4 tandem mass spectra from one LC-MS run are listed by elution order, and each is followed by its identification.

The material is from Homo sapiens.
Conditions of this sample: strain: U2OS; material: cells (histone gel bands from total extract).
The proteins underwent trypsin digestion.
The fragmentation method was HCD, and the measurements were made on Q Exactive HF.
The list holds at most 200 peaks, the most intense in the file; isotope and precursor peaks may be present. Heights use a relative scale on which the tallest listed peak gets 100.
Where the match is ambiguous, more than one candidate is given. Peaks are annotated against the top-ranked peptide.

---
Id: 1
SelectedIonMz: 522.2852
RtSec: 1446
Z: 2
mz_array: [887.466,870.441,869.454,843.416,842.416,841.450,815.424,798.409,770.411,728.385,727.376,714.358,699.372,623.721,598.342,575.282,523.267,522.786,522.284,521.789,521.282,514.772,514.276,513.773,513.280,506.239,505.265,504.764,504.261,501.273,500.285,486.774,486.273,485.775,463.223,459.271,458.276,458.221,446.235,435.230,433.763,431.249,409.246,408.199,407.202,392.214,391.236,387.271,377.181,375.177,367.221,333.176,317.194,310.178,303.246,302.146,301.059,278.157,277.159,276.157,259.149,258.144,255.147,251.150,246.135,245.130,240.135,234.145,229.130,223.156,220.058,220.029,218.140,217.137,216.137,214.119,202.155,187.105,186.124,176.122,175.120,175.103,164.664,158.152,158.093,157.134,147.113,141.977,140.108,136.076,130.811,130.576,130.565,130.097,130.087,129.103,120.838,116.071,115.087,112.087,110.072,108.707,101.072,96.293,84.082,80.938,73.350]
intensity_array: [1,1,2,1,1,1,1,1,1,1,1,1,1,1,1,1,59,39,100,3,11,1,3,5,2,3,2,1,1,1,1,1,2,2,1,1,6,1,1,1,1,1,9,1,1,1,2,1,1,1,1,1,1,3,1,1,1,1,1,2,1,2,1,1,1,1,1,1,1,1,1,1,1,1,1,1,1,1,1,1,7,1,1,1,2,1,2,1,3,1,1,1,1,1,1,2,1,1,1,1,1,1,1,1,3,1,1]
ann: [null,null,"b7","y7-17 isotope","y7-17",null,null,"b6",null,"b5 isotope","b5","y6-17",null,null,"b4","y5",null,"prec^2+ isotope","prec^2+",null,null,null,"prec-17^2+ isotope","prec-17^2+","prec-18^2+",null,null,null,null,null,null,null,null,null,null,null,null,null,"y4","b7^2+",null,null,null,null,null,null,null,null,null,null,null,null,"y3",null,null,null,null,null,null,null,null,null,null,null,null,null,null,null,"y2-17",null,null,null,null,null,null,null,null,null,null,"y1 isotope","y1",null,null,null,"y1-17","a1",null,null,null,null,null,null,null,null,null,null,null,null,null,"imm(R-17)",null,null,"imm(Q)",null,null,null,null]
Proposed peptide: K(prop)QREEAAR, very likely
Chemical formula: C42H74N16O15
Intensity explained: 52%
Backbone bonds with an ion: 5 of 7

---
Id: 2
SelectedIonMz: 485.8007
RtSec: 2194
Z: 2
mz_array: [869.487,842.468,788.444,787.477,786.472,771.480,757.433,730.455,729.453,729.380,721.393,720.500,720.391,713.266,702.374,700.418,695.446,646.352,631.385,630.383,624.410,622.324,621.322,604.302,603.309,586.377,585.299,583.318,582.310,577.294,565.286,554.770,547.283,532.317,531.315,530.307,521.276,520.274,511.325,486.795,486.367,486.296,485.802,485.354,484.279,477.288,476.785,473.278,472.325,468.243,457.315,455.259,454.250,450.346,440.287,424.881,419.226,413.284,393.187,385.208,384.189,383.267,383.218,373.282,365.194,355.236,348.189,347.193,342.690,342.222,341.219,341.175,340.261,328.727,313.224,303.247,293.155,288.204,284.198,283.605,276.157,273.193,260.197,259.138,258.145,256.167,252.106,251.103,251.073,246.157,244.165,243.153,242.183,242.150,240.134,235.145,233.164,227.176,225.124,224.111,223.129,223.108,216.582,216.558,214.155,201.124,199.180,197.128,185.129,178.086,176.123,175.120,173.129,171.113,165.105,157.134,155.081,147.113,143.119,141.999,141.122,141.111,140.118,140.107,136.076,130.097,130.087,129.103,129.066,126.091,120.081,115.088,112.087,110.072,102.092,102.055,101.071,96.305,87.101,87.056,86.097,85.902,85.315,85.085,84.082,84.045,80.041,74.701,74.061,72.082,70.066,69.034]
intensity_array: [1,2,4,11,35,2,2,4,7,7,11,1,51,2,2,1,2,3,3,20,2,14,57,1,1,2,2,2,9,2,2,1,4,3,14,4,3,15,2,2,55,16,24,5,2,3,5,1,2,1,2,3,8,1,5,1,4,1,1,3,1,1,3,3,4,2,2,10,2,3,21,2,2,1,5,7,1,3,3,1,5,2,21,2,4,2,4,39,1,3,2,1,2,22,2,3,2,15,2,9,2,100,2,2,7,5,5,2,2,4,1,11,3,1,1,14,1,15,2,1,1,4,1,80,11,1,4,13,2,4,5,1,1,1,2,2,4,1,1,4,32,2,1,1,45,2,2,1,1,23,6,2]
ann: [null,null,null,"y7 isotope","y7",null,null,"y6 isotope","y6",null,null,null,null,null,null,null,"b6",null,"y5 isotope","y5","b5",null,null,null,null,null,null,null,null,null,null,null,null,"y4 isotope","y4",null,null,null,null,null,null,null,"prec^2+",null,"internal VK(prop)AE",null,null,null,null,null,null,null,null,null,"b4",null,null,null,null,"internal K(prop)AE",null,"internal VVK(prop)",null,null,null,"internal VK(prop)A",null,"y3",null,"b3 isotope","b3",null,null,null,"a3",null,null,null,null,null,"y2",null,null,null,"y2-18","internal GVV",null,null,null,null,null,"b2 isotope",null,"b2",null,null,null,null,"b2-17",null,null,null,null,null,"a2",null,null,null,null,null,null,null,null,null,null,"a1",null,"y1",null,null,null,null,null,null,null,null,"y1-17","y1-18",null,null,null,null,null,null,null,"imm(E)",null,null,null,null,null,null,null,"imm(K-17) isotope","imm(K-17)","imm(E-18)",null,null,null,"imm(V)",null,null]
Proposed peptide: K(prop)GVVK(prop)AEK, very likely
Chemical formula: C44H79N11O13
Intensity explained: 30%
Backbone bonds with an ion: 7 of 7

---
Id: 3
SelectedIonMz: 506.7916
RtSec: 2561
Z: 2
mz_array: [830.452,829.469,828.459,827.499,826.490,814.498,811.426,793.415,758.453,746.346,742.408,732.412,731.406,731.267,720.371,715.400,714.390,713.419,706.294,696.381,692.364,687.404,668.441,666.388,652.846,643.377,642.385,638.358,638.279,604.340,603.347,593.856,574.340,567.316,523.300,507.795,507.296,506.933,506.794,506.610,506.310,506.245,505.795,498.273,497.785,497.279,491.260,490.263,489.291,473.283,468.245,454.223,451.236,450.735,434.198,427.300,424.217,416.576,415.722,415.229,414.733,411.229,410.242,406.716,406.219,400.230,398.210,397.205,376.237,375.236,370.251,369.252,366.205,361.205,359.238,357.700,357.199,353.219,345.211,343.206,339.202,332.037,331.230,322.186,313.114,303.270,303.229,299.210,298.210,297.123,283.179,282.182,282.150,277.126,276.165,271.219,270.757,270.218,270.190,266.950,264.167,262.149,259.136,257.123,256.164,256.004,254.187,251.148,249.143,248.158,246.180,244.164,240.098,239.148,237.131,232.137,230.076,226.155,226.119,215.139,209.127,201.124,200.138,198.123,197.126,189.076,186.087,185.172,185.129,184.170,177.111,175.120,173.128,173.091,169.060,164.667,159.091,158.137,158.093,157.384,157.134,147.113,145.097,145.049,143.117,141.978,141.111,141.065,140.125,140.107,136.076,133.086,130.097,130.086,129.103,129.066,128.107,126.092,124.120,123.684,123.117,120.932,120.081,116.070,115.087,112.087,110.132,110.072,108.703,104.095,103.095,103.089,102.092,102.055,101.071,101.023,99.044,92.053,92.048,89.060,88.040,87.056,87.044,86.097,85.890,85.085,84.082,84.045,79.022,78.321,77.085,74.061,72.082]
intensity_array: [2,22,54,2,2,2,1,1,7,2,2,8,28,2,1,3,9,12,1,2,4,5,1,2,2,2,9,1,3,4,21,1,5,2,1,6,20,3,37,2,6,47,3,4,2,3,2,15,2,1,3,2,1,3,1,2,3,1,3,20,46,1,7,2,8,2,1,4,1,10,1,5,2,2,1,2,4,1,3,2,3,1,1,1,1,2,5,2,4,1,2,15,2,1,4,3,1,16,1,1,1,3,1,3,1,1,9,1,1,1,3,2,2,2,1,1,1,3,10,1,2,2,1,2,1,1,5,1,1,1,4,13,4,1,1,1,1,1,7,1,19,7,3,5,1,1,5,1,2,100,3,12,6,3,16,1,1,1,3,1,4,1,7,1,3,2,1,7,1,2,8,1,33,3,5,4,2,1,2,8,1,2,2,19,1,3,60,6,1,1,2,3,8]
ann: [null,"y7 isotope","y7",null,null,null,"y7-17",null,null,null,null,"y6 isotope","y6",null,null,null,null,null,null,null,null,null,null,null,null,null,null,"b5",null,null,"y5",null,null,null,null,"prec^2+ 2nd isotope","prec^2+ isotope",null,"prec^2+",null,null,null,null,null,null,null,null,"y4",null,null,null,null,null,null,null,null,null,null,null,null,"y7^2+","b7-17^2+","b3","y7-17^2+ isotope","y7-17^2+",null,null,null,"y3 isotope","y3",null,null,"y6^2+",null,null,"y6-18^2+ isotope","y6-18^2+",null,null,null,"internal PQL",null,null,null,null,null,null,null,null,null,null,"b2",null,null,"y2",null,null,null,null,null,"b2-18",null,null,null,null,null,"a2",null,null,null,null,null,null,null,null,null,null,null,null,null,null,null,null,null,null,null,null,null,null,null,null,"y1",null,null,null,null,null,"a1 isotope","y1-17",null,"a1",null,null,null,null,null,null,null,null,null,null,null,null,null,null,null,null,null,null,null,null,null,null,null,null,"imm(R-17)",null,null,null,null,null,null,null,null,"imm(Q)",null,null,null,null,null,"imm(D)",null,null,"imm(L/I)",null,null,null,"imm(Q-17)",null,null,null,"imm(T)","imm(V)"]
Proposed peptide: K(prop)PQLDVTR, very likely
Chemical formula: C44H77N13O14
Intensity explained: 38%
Backbone bonds with an ion: 7 of 7

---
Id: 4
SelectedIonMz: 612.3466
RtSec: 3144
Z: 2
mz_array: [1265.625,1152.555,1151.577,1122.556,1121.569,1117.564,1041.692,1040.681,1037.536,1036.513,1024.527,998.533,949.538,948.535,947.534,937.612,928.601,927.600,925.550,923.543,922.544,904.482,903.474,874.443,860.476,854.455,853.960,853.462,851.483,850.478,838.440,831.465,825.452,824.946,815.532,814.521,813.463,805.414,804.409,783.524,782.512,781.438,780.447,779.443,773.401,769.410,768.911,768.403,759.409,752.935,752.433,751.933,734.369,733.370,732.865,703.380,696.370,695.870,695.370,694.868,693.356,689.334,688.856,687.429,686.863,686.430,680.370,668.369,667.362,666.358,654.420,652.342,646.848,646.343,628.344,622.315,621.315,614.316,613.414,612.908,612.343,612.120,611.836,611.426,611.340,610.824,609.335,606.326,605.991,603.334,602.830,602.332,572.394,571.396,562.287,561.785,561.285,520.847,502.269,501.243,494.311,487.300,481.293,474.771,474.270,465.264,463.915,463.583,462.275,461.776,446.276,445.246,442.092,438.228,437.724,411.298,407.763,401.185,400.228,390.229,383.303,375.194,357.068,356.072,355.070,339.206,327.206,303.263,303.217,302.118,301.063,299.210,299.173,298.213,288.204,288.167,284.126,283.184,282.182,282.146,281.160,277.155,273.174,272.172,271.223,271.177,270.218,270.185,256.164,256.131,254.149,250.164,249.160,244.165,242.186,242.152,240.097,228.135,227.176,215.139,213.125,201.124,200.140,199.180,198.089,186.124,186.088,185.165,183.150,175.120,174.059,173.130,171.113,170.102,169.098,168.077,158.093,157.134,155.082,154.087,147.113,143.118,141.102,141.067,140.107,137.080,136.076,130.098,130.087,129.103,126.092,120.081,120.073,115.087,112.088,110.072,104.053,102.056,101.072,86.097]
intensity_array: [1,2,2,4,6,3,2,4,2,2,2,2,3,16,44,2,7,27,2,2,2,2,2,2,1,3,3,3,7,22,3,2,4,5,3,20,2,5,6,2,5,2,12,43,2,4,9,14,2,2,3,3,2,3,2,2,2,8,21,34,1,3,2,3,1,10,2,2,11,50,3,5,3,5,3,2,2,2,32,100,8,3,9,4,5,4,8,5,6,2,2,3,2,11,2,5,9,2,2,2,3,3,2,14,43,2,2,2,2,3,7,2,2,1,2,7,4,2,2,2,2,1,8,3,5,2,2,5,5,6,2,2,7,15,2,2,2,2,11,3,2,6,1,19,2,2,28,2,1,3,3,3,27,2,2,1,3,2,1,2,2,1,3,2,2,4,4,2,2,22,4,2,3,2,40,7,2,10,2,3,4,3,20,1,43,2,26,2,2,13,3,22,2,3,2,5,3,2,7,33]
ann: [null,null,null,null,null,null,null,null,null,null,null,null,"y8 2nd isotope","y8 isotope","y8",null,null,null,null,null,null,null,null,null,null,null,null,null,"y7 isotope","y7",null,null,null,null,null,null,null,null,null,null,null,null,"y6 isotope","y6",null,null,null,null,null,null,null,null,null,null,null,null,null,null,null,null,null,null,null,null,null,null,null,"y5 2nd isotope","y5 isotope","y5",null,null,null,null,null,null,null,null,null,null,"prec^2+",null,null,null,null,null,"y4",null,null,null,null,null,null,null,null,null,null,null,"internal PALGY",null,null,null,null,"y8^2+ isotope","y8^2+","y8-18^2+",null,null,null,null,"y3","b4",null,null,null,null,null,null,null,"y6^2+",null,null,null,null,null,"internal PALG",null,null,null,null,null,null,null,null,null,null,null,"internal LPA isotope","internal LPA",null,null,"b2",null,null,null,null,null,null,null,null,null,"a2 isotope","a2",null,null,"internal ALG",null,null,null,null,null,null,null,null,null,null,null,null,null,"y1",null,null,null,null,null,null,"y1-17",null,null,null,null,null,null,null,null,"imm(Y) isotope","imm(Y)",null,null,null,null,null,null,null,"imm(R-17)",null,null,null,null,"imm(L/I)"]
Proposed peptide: YLPALGYSK(prop)R, very likely
Chemical formula: C58H90N14O15
Intensity explained: 32%
Backbone bonds with an ion: 7 of 9